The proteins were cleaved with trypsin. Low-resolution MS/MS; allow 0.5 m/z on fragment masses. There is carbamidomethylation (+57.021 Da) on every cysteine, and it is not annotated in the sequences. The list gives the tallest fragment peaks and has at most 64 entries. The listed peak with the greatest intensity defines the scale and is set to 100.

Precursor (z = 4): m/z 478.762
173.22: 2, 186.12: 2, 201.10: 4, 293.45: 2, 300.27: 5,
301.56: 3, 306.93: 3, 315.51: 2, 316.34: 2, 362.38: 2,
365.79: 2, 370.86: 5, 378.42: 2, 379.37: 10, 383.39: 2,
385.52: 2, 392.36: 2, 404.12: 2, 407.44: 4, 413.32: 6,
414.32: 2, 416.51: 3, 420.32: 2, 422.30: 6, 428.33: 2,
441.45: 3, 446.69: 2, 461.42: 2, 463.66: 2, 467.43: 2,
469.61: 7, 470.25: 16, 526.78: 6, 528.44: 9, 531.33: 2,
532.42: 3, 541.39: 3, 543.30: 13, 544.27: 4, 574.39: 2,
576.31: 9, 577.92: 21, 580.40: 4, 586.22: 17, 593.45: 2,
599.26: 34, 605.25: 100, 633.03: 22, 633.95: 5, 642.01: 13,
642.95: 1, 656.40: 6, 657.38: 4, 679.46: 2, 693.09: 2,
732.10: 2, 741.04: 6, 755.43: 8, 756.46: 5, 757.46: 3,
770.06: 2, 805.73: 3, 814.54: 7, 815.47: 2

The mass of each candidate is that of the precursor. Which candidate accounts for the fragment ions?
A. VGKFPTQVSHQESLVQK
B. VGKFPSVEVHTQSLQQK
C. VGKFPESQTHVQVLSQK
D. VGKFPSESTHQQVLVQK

A: VGKFPTQVSHQESLVQK.

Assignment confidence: 0.99
Annotation:
470.25 y4-17 or b13-18^3
528.44 y9^2
541.39 b10^2
543.30 y14^3
574.39 y5
577.92 y10^2
586.22 y15^3
599.26 y16-18^3
605.25 b11^2 or y16^3
633.03 y11-18^2
642.01 y11^2
741.04 y13^2